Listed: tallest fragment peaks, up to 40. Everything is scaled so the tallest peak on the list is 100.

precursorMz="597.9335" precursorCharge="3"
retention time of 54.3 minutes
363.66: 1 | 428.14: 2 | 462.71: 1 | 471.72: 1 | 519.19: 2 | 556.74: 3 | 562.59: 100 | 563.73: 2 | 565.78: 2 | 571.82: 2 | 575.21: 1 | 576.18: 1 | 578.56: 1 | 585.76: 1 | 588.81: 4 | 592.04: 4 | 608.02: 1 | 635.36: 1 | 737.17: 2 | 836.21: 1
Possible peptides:
- [+229.1629]-DHDEESLEC[+57.0215]LC[+57.0215]R: 0.90
Mods: a TMT 6/10/11-plex tag on the N-terminus, carbamidomethylation on C9 and carbamidomethylation on C11 | Elemental formula: C68[13C]4H115N20[15N]O28S2 | Theoretical neutral mass: 1790.7766 Da | Precursor error: +1.1 ppm | Matched intensity: 3% | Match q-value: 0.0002 | Protein's organism: Mus musculus
Annotated peaks: {"precursor-H2O^3": 592.04}

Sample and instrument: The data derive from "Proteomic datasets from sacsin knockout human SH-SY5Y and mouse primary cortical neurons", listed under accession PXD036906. The material is from Mus musculus. Cleaved with trypsin. The technique used to fragment the peptides was CID. Low-resolution MS/MS; allow 0.5 m/z on fragment masses.